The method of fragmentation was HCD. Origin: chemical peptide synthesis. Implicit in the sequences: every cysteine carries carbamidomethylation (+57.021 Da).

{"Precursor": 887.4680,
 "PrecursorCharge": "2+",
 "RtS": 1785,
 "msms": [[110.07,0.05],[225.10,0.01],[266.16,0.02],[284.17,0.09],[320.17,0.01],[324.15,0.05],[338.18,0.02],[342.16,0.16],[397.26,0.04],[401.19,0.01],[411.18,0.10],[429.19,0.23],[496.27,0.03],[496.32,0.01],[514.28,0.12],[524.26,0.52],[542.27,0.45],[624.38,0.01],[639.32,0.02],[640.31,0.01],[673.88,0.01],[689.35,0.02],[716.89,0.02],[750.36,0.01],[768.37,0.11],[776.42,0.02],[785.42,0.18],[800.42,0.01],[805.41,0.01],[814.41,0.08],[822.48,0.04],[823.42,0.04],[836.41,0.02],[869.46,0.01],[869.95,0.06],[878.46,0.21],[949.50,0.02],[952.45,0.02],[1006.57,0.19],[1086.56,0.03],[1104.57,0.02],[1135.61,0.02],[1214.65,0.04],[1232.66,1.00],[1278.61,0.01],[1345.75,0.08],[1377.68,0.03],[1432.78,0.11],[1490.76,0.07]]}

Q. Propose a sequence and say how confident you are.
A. GFHSLPEPSPTGAVIHK
Estimated probability: 99%
Next best: none found

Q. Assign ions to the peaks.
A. immonium H 110.07; HS internal 225.10; y2-H2O+ 266.16; y2+ 284.17; HSL-H2O internal 320.17; b3-H2O+ 324.15; HSL internal 338.18; b3+ 342.16; y3+ 397.26; a4+ 401.19; b4-H2O+ 411.18; b4+ 429.19; y4+ 496.32; a5+ 514.28; b5-H2O+ 524.26; b5+ 542.27; y6+ 624.38; b6+ 639.32; b14++ 689.35; y14++ 716.89; b7-H2O+ 750.36; b7+ 768.37; y15-H2O++ 776.42; y15++ 785.42; b16-H2O++ 805.41; b16++ 814.41; y8+ 822.48; p-H2O++ 878.46; b9+ 952.45; y10+ 1006.57; y11+ 1135.61; y12-H2O+ 1214.65; y12+ 1232.66; b13+ 1278.61; y13+ 1345.75; b14+ 1377.68; y14+ 1432.78; b15+ 1490.76

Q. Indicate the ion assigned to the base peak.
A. m/z 1232.66 represents y12+, namely the last 12 residues (PEPSPTGAVIHK), charge 1+.